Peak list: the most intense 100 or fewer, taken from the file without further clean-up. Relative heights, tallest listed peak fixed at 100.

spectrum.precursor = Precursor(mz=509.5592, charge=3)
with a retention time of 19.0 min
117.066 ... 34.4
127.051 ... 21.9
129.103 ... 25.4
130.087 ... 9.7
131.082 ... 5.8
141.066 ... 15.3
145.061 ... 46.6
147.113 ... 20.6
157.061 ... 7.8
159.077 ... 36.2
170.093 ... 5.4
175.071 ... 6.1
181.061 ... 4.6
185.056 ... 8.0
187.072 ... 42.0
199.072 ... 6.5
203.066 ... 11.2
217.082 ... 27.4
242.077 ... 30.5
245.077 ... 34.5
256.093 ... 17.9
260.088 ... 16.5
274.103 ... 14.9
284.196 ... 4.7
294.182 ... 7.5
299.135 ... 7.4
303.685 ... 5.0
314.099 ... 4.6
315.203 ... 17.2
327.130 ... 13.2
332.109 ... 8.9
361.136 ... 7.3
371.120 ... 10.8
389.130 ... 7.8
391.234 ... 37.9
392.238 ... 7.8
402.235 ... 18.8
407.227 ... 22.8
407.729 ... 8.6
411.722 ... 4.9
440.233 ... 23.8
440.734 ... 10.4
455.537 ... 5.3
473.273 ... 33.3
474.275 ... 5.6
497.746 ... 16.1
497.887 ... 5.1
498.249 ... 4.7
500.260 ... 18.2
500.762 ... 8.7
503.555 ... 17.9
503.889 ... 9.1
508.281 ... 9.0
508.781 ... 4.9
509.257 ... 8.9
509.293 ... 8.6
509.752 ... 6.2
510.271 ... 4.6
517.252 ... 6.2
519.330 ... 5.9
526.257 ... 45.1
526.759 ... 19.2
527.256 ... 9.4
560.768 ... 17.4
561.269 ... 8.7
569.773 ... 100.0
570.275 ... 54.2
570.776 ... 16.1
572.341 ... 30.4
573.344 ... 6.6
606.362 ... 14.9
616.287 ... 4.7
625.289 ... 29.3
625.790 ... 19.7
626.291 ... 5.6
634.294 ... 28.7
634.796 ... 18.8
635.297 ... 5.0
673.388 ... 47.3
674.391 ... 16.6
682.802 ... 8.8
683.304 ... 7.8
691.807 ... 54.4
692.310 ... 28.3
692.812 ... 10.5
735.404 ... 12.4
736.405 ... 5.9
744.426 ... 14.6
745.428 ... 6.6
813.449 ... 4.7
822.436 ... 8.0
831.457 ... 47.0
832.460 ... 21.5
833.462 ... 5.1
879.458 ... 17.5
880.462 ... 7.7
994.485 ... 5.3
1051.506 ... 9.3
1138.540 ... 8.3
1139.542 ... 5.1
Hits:
  GSDESGDGSESKPFK, probability 99%
Mods: none | Formula: C62H95N17O28 | Monoisotopic mass: 1525.6532 Da | Mass error: +1.7 ppm | Intensity explained: 68% | Precursor neutral mass: 1525.656 Da | Order not shown by the fragments: G1-S2
Fragment assignments: 117.066 -> a2, 127.051 -> b2-H2O, 129.103 -> y1-H2O, 130.087 -> y1-NH3, 145.061 -> b2, 147.113 -> y1, 175.071 -> internal SD-CO, 185.056 -> internal SD-H2O, 199.072 -> internal ES-H2O, 203.066 -> internal SD, 217.082 -> internal ES, 242.077 -> b3-H2O, 245.077 -> internal DE, 256.093 -> internal ESG-H2O, 260.088 -> b3, 274.103 -> internal ESG, 294.182 -> y2, 303.685 -> y5^2+, 314.099 -> internal SDE-H2O, 332.109 -> internal SDE, 361.136 -> a4, 371.120 -> b4-H2O, 389.130 -> b4, 391.234 -> y3, 392.238 -> y3 isotope, 411.722 -> y7^2+, 440.233 -> y8^2+, 440.734 -> y8^2+ isotope, 497.746 -> y9^2+, 498.249 -> y9^2+ isotope, 503.555 -> precursor-H2O^3+, 503.889 -> precursor-H2O^3+ isotope, 517.252 -> y10-H2O^2+, 519.330 -> y4, 526.257 -> y10^2+, 526.759 -> y10^2+ isotope, 527.256 -> y10^2+ 2nd isotope, 560.768 -> y11-H2O^2+, 561.269 -> y11-H2O^2+ isotope, 569.773 -> y11^2+, 570.275 -> y11^2+ isotope, 570.776 -> y11^2+ 2nd isotope, 606.362 -> y5, 625.289 -> y12-H2O^2+, 625.790 -> y12-H2O^2+ isotope, 626.291 -> y12-H2O^2+ 2nd isotope, 634.294 -> y12^2+, 634.796 -> y12^2+ isotope, 635.297 -> y12^2+ 2nd isotope, 682.802 -> y13-H2O^2+, 683.304 -> y13-H2O^2+ isotope, 691.807 -> y13^2+, 692.310 -> y13^2+ isotope, 692.812 -> y13^2+ 2nd isotope, 735.404 -> y6, 736.405 -> y6 isotope, 822.436 -> y7, 879.458 -> y8, 880.462 -> y8 isotope, 994.485 -> y9, 1051.506 -> y10, 1138.540 -> y11, 1139.542 -> y11 isotope

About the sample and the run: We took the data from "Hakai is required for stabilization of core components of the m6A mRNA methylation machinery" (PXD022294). The sample is from Drosophila melanogaster. Recorded for this sample: strain: S2R+; material: cells; silac mix: Hakai knockdown (heavy) vs lacZ control knockdown (light), forward. For digestion, trypsin was used. Acquisition details: instrument Q Exactive Plus, fragmentation HCD.